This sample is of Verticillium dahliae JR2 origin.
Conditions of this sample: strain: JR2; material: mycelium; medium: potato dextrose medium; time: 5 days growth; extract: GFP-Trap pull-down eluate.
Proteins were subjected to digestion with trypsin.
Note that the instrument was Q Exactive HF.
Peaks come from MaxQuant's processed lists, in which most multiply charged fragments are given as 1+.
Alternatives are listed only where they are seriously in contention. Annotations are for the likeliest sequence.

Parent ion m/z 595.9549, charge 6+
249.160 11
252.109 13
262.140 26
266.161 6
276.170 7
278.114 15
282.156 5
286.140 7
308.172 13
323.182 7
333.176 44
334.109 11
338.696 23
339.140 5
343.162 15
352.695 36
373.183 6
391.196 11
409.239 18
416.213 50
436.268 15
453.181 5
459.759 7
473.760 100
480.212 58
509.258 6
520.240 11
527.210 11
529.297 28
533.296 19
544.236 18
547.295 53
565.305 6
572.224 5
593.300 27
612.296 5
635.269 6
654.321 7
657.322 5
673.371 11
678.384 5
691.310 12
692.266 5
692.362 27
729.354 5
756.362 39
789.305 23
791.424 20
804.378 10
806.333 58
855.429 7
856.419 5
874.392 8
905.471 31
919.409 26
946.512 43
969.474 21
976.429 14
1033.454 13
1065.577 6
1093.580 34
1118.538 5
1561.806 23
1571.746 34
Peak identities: y(2) at 262.140, int LGH at 308.172, int GHK at 323.182, y(3) at 333.176, int M(ox)AD at 334.109, int NSH at 339.140, b(3) at 343.162, int DFK at 391.196, y(4)-CH4SO at 416.213, int LGHK at 436.268, int NSHN at 453.181, y(4) at 480.212, int DFKE at 520.240, y(5)-CH4SO at 529.297, y(5) at 593.300, y(6)-CH4SO at 692.362, b(6)-H2O at 729.354, y(6) at 756.362, y(7) at 855.429, y(14)^2 at 874.392, y(8)-CH4SO at 905.471, b(8) at 919.409, y(8) at 969.474, b(9) at 1033.454
Putative IDs: {"(cam)-GIDFKEDGNILGHKLEYNYNSHNVYIM(ox)ADK": "35%"}